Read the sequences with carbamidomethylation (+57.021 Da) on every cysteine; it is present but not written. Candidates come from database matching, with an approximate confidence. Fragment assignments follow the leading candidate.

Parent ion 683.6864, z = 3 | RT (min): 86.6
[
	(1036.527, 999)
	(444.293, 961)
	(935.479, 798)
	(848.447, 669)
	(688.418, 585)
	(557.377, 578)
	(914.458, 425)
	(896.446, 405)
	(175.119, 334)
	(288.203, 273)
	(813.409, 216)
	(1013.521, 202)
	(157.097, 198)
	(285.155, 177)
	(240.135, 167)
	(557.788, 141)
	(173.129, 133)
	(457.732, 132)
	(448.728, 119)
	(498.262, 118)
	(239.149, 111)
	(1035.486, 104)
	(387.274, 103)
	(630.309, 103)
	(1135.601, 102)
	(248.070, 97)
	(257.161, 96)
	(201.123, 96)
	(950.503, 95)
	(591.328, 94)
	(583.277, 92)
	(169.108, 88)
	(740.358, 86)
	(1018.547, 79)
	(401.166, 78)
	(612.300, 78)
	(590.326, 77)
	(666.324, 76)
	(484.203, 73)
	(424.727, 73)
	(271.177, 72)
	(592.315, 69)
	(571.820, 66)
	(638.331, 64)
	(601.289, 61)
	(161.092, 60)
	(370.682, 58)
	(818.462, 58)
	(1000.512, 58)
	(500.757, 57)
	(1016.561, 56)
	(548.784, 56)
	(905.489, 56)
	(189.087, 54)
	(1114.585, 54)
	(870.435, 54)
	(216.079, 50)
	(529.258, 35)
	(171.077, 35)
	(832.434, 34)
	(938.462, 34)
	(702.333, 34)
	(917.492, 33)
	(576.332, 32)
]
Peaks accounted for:
ion	m/z
y1 +R	175.119
y2 +L	288.203
y3 +V	387.274
y4 +G	444.293
y5 +L	557.377
y6 +M	688.418
y7 +C	848.447
y7²⁺	424.727
y8 +S	935.479
y9 +T	1036.527
y10 +V	1135.601
b2 +GV	157.097
b3 +Q	285.155
b8	813.409
b9 +T	914.458
b9²⁺	457.732
b10 +V	1013.521
b11²⁺ +T	557.788
y2-NH3	271.177
y17-NH3²⁺	938.462
b9-H2O	896.446
b9-H2O²⁺	448.728
b10-H2O²⁺	498.262
b11-H2O²⁺	548.784
a3	257.161
int TS-CO	161.092
int TS-H2O	171.077
int TV-CO	173.129
int TS	189.087
int TV	201.123
int SC	248.070
int PSSE	401.166
Suggested sequence: GVQKPSSETVTSCMLGVLR - 0.99
Chemical formula: C85H149N25O29S2
Theoretical neutral mass: 2048.0394 Da
Error: -1.0 ppm
Bond coverage: 13 of 18
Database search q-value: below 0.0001
Protein match: GTP cyclohydrolase 1 (NEMVEDRAFT_v1g199909, A7RNY6)
Protein positions: 172-190
Taxon: Nematostella vectensis

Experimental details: In terms of species, the sample is from Nematostella vectensis. The protein sample was treated with trypsin for digestion. The spectra come from Q Exactive, and fragmentation was by HCD.